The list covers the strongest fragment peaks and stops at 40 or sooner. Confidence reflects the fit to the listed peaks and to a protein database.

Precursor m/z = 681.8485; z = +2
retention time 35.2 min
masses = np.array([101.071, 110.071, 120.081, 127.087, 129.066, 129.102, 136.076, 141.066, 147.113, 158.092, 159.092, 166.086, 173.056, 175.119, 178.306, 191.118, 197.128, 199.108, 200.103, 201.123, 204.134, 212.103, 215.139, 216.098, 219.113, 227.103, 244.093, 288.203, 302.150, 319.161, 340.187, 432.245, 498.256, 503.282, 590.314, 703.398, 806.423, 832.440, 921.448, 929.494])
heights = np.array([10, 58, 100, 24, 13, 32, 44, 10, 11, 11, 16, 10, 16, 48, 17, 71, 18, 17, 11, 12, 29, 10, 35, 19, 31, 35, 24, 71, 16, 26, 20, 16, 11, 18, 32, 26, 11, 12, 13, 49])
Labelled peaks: immonium F at 120.08, y1-H2O at 129.10, y1 at 147.11, internal DG at 173.06, a2 at 191.12, internal PE-CO at 199.11, internal LS at 201.12, y2 at 204.13, internal NP at 212.10, internal TN at 216.10, b2 at 219.11, internal PE at 227.10, b3-H2O at 302.15, y3 at 319.16, internal PEL at 340.19, y4 at 432.25, internal PELSA at 498.26, y5 at 503.28, y6 at 590.31, y7 at 703.40, y8 at 832.44, y9 at 929.49
Likeliest peptide: AFTNPELSALDGK (0.99)
PTMs: none | Molecular formula: C60H95N15O21 | Mass error: -0.2 ppm | Bond coverage: 10 of 12 | Protein match: Anion exchange protein (O3P69_008263, A0AAW0T0P0) | Residues: 1458-1470 | Measured neutral mass: 1361.682 Da

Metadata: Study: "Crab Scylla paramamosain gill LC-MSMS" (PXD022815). Source organism: Scylla paramamosain. Protein digestion was performed with trypsin. Instrument used: Orbitrap Fusion Lumos. Fragmentation used: HCD.